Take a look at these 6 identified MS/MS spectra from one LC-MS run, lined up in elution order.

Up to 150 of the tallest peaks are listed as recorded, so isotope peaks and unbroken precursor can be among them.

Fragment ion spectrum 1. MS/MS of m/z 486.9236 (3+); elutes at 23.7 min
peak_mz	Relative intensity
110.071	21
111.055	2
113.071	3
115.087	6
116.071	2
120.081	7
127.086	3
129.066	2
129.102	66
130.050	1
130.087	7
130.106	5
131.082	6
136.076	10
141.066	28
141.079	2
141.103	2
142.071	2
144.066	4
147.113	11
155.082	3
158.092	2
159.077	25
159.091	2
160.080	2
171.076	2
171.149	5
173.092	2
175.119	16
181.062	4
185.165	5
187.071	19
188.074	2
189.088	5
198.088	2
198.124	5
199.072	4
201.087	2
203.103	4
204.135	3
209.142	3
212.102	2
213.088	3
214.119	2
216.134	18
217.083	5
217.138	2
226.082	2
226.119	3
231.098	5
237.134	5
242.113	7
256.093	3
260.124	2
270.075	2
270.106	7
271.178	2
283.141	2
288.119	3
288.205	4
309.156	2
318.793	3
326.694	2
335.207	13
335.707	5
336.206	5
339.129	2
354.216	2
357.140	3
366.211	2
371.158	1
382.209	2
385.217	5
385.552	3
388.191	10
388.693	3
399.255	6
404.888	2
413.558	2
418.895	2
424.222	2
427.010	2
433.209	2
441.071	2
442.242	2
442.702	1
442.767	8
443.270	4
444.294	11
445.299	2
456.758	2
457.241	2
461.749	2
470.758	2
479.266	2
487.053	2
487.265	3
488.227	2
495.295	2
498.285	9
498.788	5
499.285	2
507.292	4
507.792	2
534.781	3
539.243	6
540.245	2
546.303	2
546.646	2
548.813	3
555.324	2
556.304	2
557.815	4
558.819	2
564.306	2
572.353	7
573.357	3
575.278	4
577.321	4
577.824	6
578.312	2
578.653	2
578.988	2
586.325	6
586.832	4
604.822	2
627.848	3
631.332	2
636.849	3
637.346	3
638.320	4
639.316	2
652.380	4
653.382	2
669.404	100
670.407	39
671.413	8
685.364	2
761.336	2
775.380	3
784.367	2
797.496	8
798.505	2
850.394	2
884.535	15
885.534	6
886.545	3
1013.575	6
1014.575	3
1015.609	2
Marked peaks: 175.12 y1+ | 288.21 y2+ | 444.29 y4+ | 572.35 y5+ | 669.40 y6+ | 335.21 y6++ | 797.50 y7+ | 399.26 y7++ | 884.54 y8+ | 442.77 y8++ | 1013.58 y9+ | 507.29 y9++ | 557.82 y10++ | 586.33 y11++ | 636.85 y12++ | 187.07 b2+ | 288.12 b3+ | 158.09 y1-NH3+ | 271.18 y2-NH3+ | 555.32 y5-NH3+ | 652.38 y6-NH3+ | 326.69 y6-NH3++ | 498.29 y9-H2O++ | 548.81 y10-H2O++ | 577.32 y11-H2O++ | 627.85 y12-H2O++ | 685.36 y13-H2O++ | 270.11 b3-H2O+ | 159.08 a2+ | 260.12 a3+ | 189.09 internal DT-CO | 198.12 internal PQ-CO | 199.07 internal DT-H2O | 203.10 internal TE-CO | 213.09 internal TE-H2O | 216.13 internal SK | 217.08 internal DT | 226.12 internal PQ | 231.10 internal TE | 283.14 internal PQG | 354.22 internal KPQ | 382.21 internal PQGV | 495.30 internal PQGVI | 160.08 a2+ isotope | 188.07 b2+ isotope | 217.14 internal SK isotope | 335.71 y6++ isotope | 443.27 y8++ isotope | 445.30 y4+ isotope | 498.79 y9-H2O++ isotope | 499.29 y9-H2O++ 2nd isotope | 507.79 y9++ isotope | 573.36 y5+ isotope | 577.82 y11-H2O++ isotope | 586.83 y11++ isotope | 637.35 y12++ isotope | 653.38 y6-NH3+ isotope | 670.41 y6+ isotope | 671.41 y6+ 2nd isotope | 798.51 y7+ isotope | 885.53 y8+ isotope | 886.55 y8+ 2nd isotope | 1014.58 y9+ isotope
Candidate sequences:
1. ADTGTESKPQGVIR [near certain, 99%]
Error: +1.1 ppm | Species: Oryctolagus cuniculus | Observed mass: 1457.749 Da | Order taken from the database: A1-D2, G11-V12

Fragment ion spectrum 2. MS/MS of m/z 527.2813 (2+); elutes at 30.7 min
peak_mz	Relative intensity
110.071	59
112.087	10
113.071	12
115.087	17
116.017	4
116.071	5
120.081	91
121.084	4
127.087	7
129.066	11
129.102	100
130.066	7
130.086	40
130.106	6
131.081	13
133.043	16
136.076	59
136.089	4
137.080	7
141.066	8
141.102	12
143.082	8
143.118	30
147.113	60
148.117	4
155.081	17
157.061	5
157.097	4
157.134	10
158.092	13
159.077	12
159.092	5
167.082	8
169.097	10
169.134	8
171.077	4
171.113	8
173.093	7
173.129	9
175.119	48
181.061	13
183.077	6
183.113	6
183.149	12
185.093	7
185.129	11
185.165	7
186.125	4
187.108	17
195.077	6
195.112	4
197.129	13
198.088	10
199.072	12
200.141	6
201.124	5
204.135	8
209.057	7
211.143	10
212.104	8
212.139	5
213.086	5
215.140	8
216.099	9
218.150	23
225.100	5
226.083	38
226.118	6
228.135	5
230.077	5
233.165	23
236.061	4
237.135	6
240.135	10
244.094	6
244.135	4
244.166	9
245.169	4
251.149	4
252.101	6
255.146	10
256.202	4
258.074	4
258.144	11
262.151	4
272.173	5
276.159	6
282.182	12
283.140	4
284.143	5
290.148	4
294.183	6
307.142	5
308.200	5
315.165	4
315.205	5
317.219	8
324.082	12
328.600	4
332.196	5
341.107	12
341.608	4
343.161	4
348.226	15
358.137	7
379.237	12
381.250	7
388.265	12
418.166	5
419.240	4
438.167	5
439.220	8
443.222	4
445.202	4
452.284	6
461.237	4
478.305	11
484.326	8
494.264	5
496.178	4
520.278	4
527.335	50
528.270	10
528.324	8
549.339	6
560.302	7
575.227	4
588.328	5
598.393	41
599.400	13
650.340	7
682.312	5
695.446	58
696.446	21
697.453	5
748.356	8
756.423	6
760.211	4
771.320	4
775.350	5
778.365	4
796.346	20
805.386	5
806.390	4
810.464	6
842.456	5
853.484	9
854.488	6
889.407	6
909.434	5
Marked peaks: 147.11 y1+ | 218.15 y2+ | 317.22 y3+ | 598.39 y6+ | 695.45 y7+ | 348.23 y7++ | 244.09 b2+ | 129.10 y1-H2O+ | 130.09 y1-NH3+ | 200.14 y2-H2O+ | 201.12 y2-NH3+ | 226.08 b2-H2O+ | 341.11 b3-H2O+ | 438.17 b4-H2O+ | 216.10 a2+ | 282.18 internal PIA | 308.20 internal PPI | 379.24 internal PPIA | 381.25 internal PIAV | 452.28 internal PIAVA | 478.31 internal PPIAV | 549.34 internal PPIAVA | 130.11 y1-H2O+ isotope | 148.12 y1+ isotope | 599.40 y6+ isotope | 696.45 y7+ isotope | 697.45 y7+ 2nd isotope
Candidate sequences:
1. ENDPPIAVAK [near certain, 99%]
Error: -2.1 ppm | Species: Oryctolagus cuniculus | Observed mass: 1052.548 Da | Order taken from the database: E1-N2, P5-A7

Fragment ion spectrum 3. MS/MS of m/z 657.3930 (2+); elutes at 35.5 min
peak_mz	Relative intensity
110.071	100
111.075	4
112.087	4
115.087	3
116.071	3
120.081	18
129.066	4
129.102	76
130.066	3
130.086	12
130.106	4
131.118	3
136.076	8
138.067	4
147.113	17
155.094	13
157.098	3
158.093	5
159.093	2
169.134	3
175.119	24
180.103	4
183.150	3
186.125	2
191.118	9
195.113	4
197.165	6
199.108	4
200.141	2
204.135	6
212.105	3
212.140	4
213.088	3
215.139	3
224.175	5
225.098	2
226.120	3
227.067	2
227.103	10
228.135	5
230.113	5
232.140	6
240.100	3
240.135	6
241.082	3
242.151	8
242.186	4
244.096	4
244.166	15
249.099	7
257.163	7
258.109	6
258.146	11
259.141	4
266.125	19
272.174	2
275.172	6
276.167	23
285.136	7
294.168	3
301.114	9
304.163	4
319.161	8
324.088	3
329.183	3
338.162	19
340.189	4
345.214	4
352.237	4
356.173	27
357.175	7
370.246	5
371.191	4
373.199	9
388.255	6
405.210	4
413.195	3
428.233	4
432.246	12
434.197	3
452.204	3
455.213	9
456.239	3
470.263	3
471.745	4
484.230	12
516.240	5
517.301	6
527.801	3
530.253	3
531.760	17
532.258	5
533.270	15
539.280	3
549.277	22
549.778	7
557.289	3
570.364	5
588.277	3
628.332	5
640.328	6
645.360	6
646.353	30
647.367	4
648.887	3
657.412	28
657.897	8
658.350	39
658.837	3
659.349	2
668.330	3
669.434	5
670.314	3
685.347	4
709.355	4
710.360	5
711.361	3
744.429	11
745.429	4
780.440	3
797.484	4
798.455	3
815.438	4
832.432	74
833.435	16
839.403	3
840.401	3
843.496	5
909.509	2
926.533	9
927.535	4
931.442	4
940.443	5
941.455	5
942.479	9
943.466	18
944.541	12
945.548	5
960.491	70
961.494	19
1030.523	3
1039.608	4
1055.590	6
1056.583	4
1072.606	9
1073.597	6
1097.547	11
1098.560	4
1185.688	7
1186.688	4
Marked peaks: 147.11 y1+ | 275.17 y2+ | 388.26 y3+ | 517.30 y4+ | 645.36 y5+ | 744.43 y6+ | 843.50 y7+ | 944.54 y8+ | 1072.61 y9+ | 1185.69 y10+ | 242.19 b2+ | 370.25 b3+ | 570.36 b5+ | 669.43 b6+ | 797.48 b7+ | 926.53 b8+ | 1039.61 b9+ | 129.10 y1-H2O+ | 130.09 y1-NH3+ | 257.16 y2-H2O+ | 258.15 y2-NH3+ | 628.33 y5-NH3+ | 1055.59 y9-NH3+ | 527.80 y9-H2O++ | 224.18 b2-H2O+ | 352.24 b3-H2O+ | 909.51 b8-NH3+ | 648.89 parent-NH3++ | 130.11 y1-H2O+ isotope | 745.43 y6+ isotope | 927.54 b8+ isotope | 945.55 y8+ isotope | 1186.69 y10+ isotope
Candidate sequences:
1. KLQTVVQELQK [near certain, 99%]
Error: -0.0 ppm | Species: Oryctolagus cuniculus | Observed mass: 1312.771 Da | Order taken from the database: none

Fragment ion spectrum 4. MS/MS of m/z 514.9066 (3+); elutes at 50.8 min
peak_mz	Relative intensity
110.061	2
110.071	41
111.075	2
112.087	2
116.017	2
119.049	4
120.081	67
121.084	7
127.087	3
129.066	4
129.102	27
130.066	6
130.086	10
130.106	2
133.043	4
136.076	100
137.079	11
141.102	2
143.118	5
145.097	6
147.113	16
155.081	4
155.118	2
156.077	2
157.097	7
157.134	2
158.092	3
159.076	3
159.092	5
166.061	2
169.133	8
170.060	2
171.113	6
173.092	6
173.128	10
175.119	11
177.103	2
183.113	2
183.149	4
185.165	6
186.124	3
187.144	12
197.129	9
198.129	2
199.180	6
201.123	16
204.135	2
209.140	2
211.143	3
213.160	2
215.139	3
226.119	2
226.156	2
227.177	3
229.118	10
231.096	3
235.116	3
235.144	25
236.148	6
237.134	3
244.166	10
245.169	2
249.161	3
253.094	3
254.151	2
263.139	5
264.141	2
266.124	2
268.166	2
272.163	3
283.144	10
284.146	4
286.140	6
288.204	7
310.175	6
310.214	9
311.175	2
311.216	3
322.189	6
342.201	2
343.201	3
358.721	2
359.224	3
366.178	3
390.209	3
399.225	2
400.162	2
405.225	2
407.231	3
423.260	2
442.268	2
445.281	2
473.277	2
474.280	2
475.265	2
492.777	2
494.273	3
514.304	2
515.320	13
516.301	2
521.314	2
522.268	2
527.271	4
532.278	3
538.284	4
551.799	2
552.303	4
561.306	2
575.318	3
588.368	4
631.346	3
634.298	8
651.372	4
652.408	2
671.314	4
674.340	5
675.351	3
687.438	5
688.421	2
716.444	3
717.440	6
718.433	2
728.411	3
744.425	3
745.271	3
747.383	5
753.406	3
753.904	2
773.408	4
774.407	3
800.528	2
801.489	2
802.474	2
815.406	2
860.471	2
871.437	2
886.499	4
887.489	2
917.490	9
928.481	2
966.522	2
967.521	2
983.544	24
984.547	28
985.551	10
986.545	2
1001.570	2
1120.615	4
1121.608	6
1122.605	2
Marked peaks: 147.11 y1+ | 310.18 y2+ | 423.26 y3+ | 538.28 y4+ | 651.37 y5+ | 400.16 b3+ | 745.27 b6+ | 129.10 y1-H2O+ | 130.09 y1-NH3+ | 342.20 internal LDI | 110.07 imm. H | 120.08 imm. F | 133.04 imm. C(cam) | 136.08 imm. Y | 111.08 imm. H isotope | 121.08 imm. F isotope | 130.11 y1-H2O+ isotope | 137.08 imm. Y isotope
Candidate sequences:
1. FDHQC[Carbamidomethyl]GFLDIYK [very likely, 90%]
Error: +0.4 ppm | Species: Oryctolagus cuniculus | Observed mass: 1541.698 Da | Order taken from the database: F1-H3, Q4-G6
Another precursor seems to contribute: IGLINDMVR/2 at m/z 515.79, with 171.11 b2+ | 175.12 y1+ | 405.23 y3+ | 634.30 y5+ | 747.38 y6+ | 917.49 y8+

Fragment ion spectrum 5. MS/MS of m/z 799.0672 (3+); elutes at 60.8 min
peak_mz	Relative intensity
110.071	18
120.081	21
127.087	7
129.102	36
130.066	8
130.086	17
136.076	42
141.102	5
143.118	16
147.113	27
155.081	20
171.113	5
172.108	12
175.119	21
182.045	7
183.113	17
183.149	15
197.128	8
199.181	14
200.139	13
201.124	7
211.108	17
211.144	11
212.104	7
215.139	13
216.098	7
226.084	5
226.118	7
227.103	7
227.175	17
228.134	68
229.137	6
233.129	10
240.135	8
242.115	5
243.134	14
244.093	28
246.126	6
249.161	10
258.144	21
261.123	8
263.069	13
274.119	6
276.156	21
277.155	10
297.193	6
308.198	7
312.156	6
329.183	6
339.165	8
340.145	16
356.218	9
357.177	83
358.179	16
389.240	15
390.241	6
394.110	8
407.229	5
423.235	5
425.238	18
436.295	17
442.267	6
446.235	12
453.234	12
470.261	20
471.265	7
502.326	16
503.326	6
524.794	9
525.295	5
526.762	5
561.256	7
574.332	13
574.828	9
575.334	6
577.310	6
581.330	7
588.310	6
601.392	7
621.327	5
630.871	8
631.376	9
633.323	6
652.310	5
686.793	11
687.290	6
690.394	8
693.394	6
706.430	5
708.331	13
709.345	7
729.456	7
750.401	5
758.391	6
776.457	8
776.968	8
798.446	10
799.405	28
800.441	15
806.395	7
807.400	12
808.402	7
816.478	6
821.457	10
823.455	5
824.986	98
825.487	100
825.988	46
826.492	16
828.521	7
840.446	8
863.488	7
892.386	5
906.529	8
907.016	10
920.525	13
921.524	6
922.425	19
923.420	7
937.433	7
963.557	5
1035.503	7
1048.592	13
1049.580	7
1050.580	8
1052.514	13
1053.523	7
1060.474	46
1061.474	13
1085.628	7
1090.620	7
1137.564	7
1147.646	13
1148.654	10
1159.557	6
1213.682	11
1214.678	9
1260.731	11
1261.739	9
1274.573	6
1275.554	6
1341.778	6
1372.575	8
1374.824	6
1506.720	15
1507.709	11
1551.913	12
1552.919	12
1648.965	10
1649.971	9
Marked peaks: 175.12 y1+ | 446.24 y4+ | 561.26 y5+ | 708.33 y6+ | 807.40 y7+ | 922.43 y8+ | 1035.50 y9+ | 1506.72 y14+ | 621.33 b6-H2O+ | 758.39 b7-H2O+ | 172.11 a2+ | 110.07 imm. H | 120.08 imm. F | 808.40 y7+ isotope | 923.42 y8+ isotope
Candidate sequences:
1. QAPQTIHLPSGETLDVFDAAER [very likely, 90%]
Error: -0.7 ppm | Species: Oryctolagus cuniculus | Observed mass: 2394.180 Da | Order taken from the database: Q1-L8, P9-T13, A19-E21
Another precursor seems to contribute: LNEILYPPLKQEQVQVLIEK/3 at m/z 798.79, with 147.11 y1+ | 228.13 b2+ | 276.16 y2+ | 357.18 b3+ | 389.24 y3+ | 470.26 b4+ | 502.33 y4+ | 601.39 y5+ | 828.52 y7+ | 1213.68 y10+ | 1341.78 y11+ | 1551.91 y13+ | 1648.97 y14+

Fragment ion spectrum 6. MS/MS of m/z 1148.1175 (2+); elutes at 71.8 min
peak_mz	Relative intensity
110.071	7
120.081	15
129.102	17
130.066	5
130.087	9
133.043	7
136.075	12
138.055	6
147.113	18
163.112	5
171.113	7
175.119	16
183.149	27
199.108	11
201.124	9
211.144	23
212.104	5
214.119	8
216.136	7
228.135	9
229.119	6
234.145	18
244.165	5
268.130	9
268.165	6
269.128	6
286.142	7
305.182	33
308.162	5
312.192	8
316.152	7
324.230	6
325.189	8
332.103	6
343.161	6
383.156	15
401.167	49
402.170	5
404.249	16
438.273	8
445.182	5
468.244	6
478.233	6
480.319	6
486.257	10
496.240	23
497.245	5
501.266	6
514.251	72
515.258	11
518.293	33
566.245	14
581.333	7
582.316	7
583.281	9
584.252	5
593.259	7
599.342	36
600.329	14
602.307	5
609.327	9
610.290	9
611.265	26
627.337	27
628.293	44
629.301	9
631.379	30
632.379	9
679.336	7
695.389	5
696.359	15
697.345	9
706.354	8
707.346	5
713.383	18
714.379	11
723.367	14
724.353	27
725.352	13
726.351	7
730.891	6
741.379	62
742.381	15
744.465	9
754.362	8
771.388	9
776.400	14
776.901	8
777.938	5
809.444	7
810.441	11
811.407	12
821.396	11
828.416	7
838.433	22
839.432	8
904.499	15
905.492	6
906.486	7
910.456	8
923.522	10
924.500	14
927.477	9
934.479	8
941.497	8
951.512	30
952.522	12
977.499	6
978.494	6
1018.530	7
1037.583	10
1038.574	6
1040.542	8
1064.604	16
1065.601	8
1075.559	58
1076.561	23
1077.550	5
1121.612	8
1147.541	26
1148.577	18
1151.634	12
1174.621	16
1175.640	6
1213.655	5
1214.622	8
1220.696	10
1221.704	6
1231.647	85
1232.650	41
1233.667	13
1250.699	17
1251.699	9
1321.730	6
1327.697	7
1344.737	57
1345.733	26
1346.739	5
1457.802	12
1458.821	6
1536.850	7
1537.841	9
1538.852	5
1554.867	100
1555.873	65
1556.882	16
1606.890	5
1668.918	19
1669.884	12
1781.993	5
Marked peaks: 147.11 y1+ | 234.15 y2+ | 305.18 y3+ | 404.25 y4+ | 518.29 y5+ | 631.38 y6+ | 744.47 y7+ | 904.50 y8+ | 1018.53 y9+ | 1075.56 y10+ | 1174.62 y11+ | 1231.65 y12+ | 1344.74 y13+ | 1457.80 y14+ | 1554.87 y15+ | 777.94 y15++ | 1668.92 y16+ | 1781.99 y17+ | 211.14 b2+ | 312.19 b3+ | 514.25 b5+ | 627.34 b6+ | 741.38 b7+ | 838.43 b8+ | 951.51 b9+ | 1064.60 b10+ | 1121.61 b11+ | 1220.70 b12+ | 129.10 y1-H2O+ | 130.09 y1-NH3+ | 216.14 y2-H2O+ | 501.27 y5-NH3+ | 1213.66 y12-H2O+ | 1214.62 y12-NH3+ | 1327.70 y13-NH3+ | 1536.85 y15-H2O+ | 1537.84 y15-NH3+ | 496.24 b5-H2O+ | 609.33 b6-H2O+ | 723.37 b7-H2O+ | 724.35 b7-NH3+ | 821.40 b8-NH3+ | 934.48 b9-NH3+ | 183.15 a2+ | 486.26 a5+ | 599.34 a6+ | 713.38 a7+ | 810.44 a8+ | 923.52 a9+ | 171.11 internal LG | 199.11 internal PT | 201.12 internal DL-CO | 212.10 internal NP | 214.12 internal NV | 228.14 internal LN | 229.12 internal DL | 268.13 internal PTS-H2O | 286.14 internal PTS | 316.15 internal SDL | 324.23 internal PIL | 325.19 internal LNP | 332.10 internal GNC[Carbamidomethyl] | 343.16 internal DLN | 401.17 internal PTSD | 438.27 internal LNPI | 480.32 internal PILGV | 628.29 internal PTSDLN | 133.04 imm. C(cam) | 402.17 internal PTSD isotope | 497.25 b5-H2O+ isotope | 515.26 b5+ isotope | 629.30 internal PTSDLN isotope | 632.38 y6+ isotope | 725.35 b7-NH3+ isotope | 726.35 b7-NH3+ 2nd isotope | 742.38 b7+ isotope | 839.43 b8+ isotope | 952.52 b9+ isotope | 1065.60 b10+ isotope | 1076.56 y10+ isotope | 1221.70 b12+ isotope | 1232.65 y12+ isotope | 1345.73 y13+ isotope | 1346.74 y13+ 2nd isotope | 1538.85 y15-NH3+ isotope | 1555.87 y15+ isotope | 1556.88 y15+ 2nd isotope
Candidate sequences:
1. LPTSDLNPILGVGNC[Carbamidomethyl]ILNVASK [near certain, 98%]
Error: -4.3 ppm | Observed mass: 2294.220 Da | Order taken from the database: L1-P2, S4-D5

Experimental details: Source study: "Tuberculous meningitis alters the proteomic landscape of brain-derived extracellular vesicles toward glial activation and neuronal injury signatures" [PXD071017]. Sample source (organism): Oryctolagus cuniculus. The sample: material: brain-derived extracellular vesicles. The proteins had been digested by trypsin. Data acquired on Orbitrap Exploris 240.